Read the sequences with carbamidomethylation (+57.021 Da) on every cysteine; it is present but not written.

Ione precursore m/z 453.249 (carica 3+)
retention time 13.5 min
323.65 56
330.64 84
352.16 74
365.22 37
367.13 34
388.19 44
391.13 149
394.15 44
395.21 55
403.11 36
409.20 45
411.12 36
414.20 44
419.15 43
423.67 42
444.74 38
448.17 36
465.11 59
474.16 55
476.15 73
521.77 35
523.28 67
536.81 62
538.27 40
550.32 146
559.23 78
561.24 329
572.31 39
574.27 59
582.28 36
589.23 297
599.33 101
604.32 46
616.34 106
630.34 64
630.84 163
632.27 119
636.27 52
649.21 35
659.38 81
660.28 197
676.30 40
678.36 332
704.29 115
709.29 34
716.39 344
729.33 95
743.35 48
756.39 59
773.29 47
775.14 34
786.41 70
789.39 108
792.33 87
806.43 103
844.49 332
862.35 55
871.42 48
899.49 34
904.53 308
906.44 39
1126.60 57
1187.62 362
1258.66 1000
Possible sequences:
* VADDLKGEVNVAK 0.95
Modified residues: none | Elemental formula: C58H100N16O21 | Monoisotopic mass: 1356.7249 Da | Cleavages seen: 6 of 12 | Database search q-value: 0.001
Ions assigned:
- 1258.66: y12
- 1187.62: y11
- 716.39: y7
- 844.49: y8
- 659.38: y6
- 536.81: y10(2+)

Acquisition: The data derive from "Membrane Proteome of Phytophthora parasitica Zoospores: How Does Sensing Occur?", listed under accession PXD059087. This one is from Phytophthora nicotianae. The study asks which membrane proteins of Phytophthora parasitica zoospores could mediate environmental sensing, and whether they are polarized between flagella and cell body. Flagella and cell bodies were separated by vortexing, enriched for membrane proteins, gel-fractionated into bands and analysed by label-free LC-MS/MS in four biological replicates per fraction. Recorded for this sample: material: zoospore flagella membrane fraction; time: zoospore stage; medium: V8 liquid medium, then 2% water agar for 7 days, zoospores released in water; extract: membrane-enriched (Mem-PER), SDS-PAGE gel band in-gel tryptic digest. Cleaved with trypsin. Instrument for these spectra: timsTOF Pro.